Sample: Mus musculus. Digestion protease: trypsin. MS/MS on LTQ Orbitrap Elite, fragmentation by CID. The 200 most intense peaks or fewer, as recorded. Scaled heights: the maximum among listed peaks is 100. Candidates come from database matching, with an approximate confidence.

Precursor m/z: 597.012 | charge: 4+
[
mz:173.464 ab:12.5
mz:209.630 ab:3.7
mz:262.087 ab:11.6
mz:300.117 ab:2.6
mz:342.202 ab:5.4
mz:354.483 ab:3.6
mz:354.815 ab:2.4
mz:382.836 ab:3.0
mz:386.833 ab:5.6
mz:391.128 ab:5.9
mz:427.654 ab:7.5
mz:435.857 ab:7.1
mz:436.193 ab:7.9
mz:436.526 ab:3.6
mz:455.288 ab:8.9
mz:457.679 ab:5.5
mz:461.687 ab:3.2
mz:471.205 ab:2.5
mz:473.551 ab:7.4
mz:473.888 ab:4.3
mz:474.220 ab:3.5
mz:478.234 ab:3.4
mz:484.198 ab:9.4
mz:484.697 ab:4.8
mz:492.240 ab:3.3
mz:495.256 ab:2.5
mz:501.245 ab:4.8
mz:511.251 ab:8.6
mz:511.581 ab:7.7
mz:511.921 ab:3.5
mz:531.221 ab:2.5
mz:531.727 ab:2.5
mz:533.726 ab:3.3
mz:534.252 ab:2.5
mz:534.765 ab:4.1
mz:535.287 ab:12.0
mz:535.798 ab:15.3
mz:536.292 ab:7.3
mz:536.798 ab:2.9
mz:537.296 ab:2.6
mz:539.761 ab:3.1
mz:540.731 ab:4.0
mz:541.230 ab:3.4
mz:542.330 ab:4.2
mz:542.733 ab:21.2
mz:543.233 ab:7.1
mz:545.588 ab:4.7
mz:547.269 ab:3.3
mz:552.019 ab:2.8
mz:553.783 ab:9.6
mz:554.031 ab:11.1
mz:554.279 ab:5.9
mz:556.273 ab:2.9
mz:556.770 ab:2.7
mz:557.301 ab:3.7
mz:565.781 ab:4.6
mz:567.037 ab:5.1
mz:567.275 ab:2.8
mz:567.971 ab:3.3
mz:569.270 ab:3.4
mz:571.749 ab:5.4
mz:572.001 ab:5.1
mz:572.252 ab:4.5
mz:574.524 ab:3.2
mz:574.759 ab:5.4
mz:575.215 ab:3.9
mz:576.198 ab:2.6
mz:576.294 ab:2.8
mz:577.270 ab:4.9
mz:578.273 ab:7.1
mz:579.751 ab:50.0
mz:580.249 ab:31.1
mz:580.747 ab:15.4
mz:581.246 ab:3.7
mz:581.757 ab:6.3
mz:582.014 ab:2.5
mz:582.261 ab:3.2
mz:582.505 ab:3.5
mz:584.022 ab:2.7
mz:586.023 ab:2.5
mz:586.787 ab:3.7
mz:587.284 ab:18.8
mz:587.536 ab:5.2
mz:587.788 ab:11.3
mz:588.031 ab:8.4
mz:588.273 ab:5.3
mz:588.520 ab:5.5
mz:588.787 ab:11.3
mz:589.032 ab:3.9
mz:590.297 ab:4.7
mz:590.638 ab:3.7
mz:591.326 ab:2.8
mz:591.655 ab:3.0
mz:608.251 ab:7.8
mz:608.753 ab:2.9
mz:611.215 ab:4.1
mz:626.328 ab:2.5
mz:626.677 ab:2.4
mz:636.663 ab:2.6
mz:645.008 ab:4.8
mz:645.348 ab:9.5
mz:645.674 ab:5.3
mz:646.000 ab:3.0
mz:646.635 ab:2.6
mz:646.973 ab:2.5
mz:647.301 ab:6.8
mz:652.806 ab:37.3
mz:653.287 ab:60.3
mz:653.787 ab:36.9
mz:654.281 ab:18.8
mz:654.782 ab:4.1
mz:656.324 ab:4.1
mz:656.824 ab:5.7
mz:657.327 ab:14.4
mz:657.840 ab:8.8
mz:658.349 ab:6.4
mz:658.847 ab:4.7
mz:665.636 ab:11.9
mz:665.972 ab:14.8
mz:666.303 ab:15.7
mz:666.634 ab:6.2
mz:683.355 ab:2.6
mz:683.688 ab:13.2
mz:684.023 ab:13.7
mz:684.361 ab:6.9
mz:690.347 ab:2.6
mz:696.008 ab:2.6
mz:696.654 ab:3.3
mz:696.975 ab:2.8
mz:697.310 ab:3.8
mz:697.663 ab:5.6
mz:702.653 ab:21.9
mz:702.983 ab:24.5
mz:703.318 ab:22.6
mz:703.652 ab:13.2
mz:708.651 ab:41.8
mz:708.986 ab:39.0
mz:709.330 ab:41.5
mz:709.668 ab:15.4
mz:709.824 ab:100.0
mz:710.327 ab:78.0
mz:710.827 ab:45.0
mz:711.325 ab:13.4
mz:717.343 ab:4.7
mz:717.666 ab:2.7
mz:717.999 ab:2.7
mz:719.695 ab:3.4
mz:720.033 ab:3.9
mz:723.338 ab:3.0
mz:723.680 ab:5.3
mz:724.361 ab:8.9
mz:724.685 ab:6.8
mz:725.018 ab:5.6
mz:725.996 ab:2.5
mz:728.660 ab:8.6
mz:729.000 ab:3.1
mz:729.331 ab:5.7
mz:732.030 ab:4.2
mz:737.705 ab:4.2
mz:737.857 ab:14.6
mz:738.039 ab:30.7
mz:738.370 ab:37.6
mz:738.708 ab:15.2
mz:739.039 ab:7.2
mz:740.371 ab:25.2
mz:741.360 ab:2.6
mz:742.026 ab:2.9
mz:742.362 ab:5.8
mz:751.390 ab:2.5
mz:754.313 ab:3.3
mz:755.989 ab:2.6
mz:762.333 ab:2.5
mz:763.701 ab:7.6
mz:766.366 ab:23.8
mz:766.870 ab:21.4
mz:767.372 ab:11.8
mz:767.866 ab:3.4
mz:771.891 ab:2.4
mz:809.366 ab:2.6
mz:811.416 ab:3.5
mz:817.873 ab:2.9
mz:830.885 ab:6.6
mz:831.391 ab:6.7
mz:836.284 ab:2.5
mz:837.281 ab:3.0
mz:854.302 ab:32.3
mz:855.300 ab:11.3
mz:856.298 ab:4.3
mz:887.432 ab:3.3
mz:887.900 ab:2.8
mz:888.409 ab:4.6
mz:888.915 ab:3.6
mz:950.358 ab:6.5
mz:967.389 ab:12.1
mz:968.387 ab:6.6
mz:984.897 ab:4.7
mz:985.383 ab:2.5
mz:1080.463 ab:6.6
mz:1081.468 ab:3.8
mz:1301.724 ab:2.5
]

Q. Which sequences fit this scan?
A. TC(+57.02)EGYNEIIFPHC(+57.02)AC(+57.02)DSRR - firm

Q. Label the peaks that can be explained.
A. 209.630 y3(2+), 262.087 b2, 354.483 y8(3+), 354.815 y8(3+)+i, 386.833 y9(3+), 391.128 b3, 435.857 y10(3+), 436.193 y10(3+)+i, 436.526 y10(3+)+2i, 473.551 y11(3+), 473.888 y11(3+)+i, 474.220 y11(3+)+2i, 511.251 y12(3+), 511.581 y12(3+)+i, 511.921 y12(3+)+2i, 531.221 y8(2+), 531.727 y8(2+)+i, 571.749 y18(4+), 572.001 y18(4+)+i, 572.252 y18(4+)+2i, 579.751 y9(2+), 580.249 y9(2+)+i, 580.747 y9(2+)+2i, 581.246 y9(2+)+3i, 611.215 b5, 646.635 y15(3+), 646.973 y15(3+)+i, 653.287 y10(2+), 653.787 y10(2+)+i, 665.636 y16(3+), 665.972 y16(3+)+i, 666.303 y16(3+)+2i, 666.634 y16(3+)+3i, 708.651 y17(3+), 708.986 y17(3+)+i, 709.824 y11(2+), 710.327 y11(2+)+i, 710.827 y11(2+)+2i, 711.325 y11(2+)+3i, 766.366 y12(2+), 766.870 y12(2+)+i, 767.372 y12(2+)+2i, 830.885 y13(2+), 831.391 y13(2+)+i, 836.284 b7-18, 837.281 b7-17, 854.302 b7, 855.300 b7+i, 856.298 b7+2i, 887.900 y14(2+), 888.409 y14(2+)+i, 888.915 y14(2+)+2i, 950.358 b8-17, 967.389 b8, 968.387 b8+i, 1080.463 b9, 1081.468 b9+i